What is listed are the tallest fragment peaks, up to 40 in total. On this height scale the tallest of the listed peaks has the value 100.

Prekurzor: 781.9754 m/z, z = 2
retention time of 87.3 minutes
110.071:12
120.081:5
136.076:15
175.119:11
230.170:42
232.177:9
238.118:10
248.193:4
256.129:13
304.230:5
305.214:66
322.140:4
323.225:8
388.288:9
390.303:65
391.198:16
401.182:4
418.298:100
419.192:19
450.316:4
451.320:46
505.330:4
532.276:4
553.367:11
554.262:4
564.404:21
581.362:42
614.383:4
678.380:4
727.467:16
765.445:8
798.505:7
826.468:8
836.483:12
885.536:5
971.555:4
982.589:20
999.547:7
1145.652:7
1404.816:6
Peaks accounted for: 451.320 = y1 +K[+304.2071], 564.404 = y2 +I, 727.467 = y3 +Y, 798.505 = y4 +A, 885.536 = y5 +S, 982.589 = y6 +P, 1145.652 = y7 +Y, 418.298 = b1 +[+304.2071]-I, 581.362 = b2 +Y, 765.445 = b4 +PS, 836.483 = b5 +A, 999.547 = b6 +Y, 390.303 = a1, 553.367 = a2, 971.555 = a6, 238.118 = internal PSA-18, 256.129 = internal PSA, 322.140 = internal SAY, 419.192 = internal YPSA, 532.276 = internal PSAYI, 136.076 = imm. Y, 305.214 = tag ion
Top candidate: [+304.2071]-IYPSAYIK[+304.2071]
Probability correct: 99%
Modified residues: a TMTpro tag on the N-terminus and a TMTpro tag on K8
Formula: C63[13C]14H121N11[15N]4O18
Monoisotopic mass: 1561.9365 Da
Error: -0.2 ppm
Intensity explained: 76%
Backbone bonds with an ion: 7 of 7
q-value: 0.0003
Stretches of unproven order: none

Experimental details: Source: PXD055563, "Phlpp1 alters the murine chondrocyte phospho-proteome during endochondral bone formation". Biological source: Mus musculus. Sample conditions: material: chondrocytes; extract: total protein (unenriched); fraction: 08. Proteolysis: trypsin. Data were collected on Orbitrap Fusion Lumos.